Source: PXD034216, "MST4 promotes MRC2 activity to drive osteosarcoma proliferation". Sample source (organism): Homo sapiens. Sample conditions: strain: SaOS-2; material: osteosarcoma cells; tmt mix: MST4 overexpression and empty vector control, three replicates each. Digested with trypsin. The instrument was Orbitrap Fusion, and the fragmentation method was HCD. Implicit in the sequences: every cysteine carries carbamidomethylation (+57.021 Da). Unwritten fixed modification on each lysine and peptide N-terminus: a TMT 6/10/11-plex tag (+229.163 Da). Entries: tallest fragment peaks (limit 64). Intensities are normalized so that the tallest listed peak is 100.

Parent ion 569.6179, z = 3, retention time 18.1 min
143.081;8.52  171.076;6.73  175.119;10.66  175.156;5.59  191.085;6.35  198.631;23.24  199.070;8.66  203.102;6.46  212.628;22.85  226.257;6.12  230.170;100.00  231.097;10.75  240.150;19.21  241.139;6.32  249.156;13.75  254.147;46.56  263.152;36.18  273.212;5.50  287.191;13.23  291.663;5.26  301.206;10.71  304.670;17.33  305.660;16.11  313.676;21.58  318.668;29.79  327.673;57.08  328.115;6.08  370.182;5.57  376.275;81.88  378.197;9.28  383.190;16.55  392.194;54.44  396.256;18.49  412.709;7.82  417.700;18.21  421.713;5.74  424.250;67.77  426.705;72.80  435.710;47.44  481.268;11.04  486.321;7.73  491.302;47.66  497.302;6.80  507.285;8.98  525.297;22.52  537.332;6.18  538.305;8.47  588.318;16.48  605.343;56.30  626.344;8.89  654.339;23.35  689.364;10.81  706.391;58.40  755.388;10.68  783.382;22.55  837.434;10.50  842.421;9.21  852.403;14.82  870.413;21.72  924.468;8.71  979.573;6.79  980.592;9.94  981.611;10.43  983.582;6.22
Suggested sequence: GHTEESMTNDK (confident)
Observed mass: 1705.832 Da
Stretches of unproven order: none
Annotation:
internal TE-CO 203.102
b2^2+ 212.628
tag ion 230.170
internal TE 231.097
b3-H2O^2+ 254.147
b3^2+ 263.152
b1 287.191
b4-H2O^2+ 318.668
b4^2+ 327.673
y1 376.275
b5-H2O^2+ 383.190
b5^2+ 392.194
a2 396.256
b2 424.250
b6-H2O^2+ 426.705
b6^2+ 435.710
y2 491.302
a3 497.302
b3-H2O 507.285
b3 525.297
y3-NH3 588.318
y3 605.343
a4 626.344
b4 654.339
y4-NH3 689.364
y4 706.391
a5 755.388
b5 783.382
y5 837.434
a6 842.421
b6-H2O 852.403
b6 870.413
y6 924.468